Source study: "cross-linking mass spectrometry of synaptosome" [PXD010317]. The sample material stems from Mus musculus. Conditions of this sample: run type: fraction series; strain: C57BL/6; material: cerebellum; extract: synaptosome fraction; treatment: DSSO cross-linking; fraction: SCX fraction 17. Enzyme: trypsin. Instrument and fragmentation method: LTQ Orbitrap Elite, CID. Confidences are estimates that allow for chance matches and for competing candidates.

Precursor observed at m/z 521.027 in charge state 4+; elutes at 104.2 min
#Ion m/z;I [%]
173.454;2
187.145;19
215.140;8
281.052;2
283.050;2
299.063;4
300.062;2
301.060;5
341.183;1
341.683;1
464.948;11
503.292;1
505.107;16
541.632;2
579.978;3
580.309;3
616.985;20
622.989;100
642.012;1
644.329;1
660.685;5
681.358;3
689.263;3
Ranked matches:
#1 TIEDDDLKFPLIYGEGKK - 90%
Calculated mass: 2080.0728 Da
Cleavages seen: 8 of 17
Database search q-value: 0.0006
Precursor neutral mass: 2080.079 Da
Annotated peaks:
  187.145 a2
  215.140 b2
  341.183 y6 2+
  464.948 y12 3+
  503.292 y13 3+
  541.632 y14 3+
  579.978 y15 3+
  580.309 y15 3+ iso1
  622.989 y16 3+
  644.329 b11 2+
  660.685 y17 3+
  681.358 y6
  689.263 b6